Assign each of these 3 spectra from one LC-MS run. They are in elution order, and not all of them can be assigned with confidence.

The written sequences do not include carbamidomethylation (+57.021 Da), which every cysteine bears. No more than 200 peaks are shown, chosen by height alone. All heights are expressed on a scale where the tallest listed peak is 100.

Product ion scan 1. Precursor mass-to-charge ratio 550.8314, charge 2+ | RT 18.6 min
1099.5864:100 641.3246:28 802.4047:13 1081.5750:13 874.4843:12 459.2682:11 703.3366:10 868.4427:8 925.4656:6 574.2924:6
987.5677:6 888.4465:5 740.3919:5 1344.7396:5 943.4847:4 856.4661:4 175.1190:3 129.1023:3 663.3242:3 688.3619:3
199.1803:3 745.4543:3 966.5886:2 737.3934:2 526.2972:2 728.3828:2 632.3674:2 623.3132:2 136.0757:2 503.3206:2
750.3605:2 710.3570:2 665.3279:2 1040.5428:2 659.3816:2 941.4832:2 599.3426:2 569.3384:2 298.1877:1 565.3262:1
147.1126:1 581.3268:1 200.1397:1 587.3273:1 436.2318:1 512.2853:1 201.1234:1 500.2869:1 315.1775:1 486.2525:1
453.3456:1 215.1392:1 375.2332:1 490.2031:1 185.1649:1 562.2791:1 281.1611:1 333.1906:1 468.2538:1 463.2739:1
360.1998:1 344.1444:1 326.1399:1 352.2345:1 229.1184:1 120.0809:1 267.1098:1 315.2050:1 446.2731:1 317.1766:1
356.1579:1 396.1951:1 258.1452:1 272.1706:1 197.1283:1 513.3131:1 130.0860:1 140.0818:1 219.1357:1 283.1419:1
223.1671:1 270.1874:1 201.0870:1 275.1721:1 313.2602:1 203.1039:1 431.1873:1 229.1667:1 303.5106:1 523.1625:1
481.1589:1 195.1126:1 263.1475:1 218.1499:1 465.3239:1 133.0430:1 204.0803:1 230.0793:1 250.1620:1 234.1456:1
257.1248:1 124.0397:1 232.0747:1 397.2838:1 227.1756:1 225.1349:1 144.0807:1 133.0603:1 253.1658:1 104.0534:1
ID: LLELEKVEK [90%]
Theoretical neutral mass: 1099.6489 Da; Error: -0.6 ppm; Backbone bonds with an ion: 6 of 8; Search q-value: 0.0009; Residues the ladder does not order: K6-E8
Peak identities:
mz,ion
874.4843,y7
987.5677,y8
856.4661,y7-H2O
129.1023,y1-H2O
199.1803,a2
745.4543,y6
632.3674,y5
503.3206,y4
147.1126,y1
258.1452,y2-H2O
130.0860,y1-NH3
227.1756,b2

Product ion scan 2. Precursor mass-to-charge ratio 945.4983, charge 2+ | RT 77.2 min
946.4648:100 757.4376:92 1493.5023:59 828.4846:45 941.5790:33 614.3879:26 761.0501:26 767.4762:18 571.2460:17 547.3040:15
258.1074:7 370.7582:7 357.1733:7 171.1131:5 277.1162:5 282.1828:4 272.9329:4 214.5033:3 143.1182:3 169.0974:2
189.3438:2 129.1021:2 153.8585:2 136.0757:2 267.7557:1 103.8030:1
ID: VAADLGGSDYLAPIIDATK [90%]
Theoretical neutral mass: 1888.9782 Da; Error: +2.0 ppm; Backbone bonds with an ion: 6 of 18; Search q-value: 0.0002; Residues the ladder does not order: V1-A2, A3-D4, L5-Y10, P13-I14, I15-K19
Peak identities:
mz,ion
757.4376,y7
828.4846,y8
941.5790,y9
547.3040,y5
258.1074,AAD internal
357.1733,b4
171.1131,b2
282.1828,LAP internal
143.1182,a2
169.0974,AP internal
129.1021,y1-H2O
136.0757,imm Y

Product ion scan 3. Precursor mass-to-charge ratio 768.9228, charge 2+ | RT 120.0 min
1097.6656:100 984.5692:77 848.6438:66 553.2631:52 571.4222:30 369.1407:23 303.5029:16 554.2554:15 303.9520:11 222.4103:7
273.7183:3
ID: [Gln->pyro-Glu]-QADAALALLLADAAAR [60%] or anything else [40%]
Peak identities:
mz,ion
1097.6656,y11
984.5692,y10
553.2631,b6
369.1407,b4

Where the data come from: Source organism: Chlamydomonas reinhardtii. Recorded for this sample: material: cells, membrane-enriched pellet; treatment: control (UV-B blocked); time: 16 h; medium: High Salt Medium. Enzyme used for proteolysis: trypsin. Instrument for these spectra: Q Exactive HF.